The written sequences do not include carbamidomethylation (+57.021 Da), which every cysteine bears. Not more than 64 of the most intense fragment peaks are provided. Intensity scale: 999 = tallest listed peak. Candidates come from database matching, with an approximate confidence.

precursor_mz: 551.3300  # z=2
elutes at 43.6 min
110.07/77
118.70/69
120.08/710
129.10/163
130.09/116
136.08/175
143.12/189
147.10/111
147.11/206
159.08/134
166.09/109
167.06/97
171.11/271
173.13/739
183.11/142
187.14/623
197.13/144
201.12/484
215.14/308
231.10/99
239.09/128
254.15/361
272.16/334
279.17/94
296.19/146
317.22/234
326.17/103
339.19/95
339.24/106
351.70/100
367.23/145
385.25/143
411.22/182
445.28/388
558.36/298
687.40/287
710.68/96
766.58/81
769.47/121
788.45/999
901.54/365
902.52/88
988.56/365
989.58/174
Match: LSITEIGAGLK
Estimated probability: 0.99
Modifications: none; Chemical formula: C49H88N12O16; Intensity explained: 63%; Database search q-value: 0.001; Residues the ladder does not order: G7-A8, G9-L10
Ions assigned: 129.10 is y1-H2O, 130.09 is y1-NH3, 143.12 is int(IG-CO), 147.11 is y1, 171.11 is int(IG), 173.13 is a2, 183.11 is b2-H2O, 187.14 is int(IT-CO), 197.13 is int(IT-H2O), 201.12 is b2, 215.14 is int(IT), 231.10 is int(TE), 296.19 is b3-H2O, 317.22 is y3, 445.28 is y5, 558.36 is y6, 687.40 is y7, 788.45 is y8, 901.54 is y9, 988.56 is y10

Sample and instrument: Protease: trypsin. Acquired on Q Exactive HF with HCD.